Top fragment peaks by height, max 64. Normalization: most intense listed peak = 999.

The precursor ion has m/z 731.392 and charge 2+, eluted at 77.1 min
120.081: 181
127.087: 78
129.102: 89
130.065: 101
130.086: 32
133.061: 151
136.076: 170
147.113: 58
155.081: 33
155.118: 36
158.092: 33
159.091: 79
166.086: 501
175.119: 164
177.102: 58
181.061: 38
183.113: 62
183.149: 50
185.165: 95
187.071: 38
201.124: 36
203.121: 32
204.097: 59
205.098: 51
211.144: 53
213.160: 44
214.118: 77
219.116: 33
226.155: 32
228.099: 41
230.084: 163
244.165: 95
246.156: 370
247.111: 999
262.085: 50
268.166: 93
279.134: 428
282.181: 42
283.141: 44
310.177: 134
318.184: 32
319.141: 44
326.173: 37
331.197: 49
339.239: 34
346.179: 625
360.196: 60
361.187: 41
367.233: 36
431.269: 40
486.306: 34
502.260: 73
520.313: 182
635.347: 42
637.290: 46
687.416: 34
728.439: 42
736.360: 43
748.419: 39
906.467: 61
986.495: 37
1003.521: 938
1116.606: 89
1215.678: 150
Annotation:
175.119 → y1 +R
246.156 → y2 +A
361.187 → y3 +D
637.290 → y5 +FE
736.360 → y6 +V
906.467 → y8 +GL
1003.521 → y9 +P
502.260 → y9(2+)
1116.606 → y10 +L
1215.678 → y11 +V
247.111 → b2 +VM[Oxidation]
346.179 → b3 +V
158.092 → y1-17
986.495 → y9-17
183.113 → b2-64
282.181 → b3-64
219.116 → a2
318.184 → a3
127.087 → int. PG-28
155.081 → int. PG
183.149 → int. LP-28
185.165 → int. VL-28
187.071 → int. DA
211.144 → int. LP
213.160 → int. VL
268.166 → int. LPG
360.196 → int. M[Oxidation]VL
367.233 → int. VLPG
120.081 → F immonium
Shortlist: {"VM[Oxidation]VLPGLVFEDAR": "high, 99%"}
Formula: C66H108N16O19S
Monoisotopic mass: 1460.7697 Da
Explained intensity: 59%
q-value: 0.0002
Neutral mass: 1460.769 Da

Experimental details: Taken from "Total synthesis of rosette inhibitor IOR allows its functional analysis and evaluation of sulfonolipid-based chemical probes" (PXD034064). Proteins were proteolysed with trypsin.